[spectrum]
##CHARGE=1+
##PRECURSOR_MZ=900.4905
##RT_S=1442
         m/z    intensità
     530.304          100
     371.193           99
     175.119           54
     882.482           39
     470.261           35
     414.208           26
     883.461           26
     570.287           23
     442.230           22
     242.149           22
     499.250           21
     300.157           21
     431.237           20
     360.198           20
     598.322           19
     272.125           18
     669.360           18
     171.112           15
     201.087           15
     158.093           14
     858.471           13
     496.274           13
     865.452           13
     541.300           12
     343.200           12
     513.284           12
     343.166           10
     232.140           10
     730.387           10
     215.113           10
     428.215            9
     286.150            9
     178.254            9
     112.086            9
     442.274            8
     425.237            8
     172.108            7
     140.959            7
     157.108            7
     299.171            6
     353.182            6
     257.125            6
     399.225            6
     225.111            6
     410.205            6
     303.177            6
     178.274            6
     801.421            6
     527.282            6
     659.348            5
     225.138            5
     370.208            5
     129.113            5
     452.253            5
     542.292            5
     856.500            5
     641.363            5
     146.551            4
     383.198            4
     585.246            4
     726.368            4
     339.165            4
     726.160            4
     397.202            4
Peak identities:
y1+: 175.12
y2+: 232.14
y3+: 360.20
y5+: 530.30
y7+: 730.39
b2+: 171.11
b3+: 300.16
b4+: 371.19
b5+: 428.22
b6+: 541.30
b7+: 669.36
y1-H2O+: 157.11
y5-NH3+: 513.28
b4-H2O+: 353.18
b5-H2O+: 410.21
a4+: 343.20
a7+: 641.36
prec-H2O+: 882.48
prec-NH3+: 883.46
EA internal: 201.09
LQ internal: 242.15
GLQ internal: 299.17
AGLQ internal: 370.21
imm. R-NH3: 112.09
imm. R: 129.11
Match: GLEAGLQGR - 65%; alternatively GLAQVEAGR - 35%
Measured neutral mass: 899.483 Da

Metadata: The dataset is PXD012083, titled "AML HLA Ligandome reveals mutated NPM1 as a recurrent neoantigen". The specimen is from Homo sapiens. Cell lysis, HLA class I capture with W6/32 or HLA-DR capture with L243 on Protein A Sepharose, acetic acid elution, MWCO filtration, C18 StageTip desalting; nanoLC-MS/MS on in-house C18 columns, Orbitrap Elite (patients) or Fusion Lumos (cell lines). Recorded for this sample: clinical group: acute myeloid leukemia; extract: HLA-bound peptides (immunoprecipitation). A protease was not used on the sample before the peptides were measured. The fragmentation method was HCD.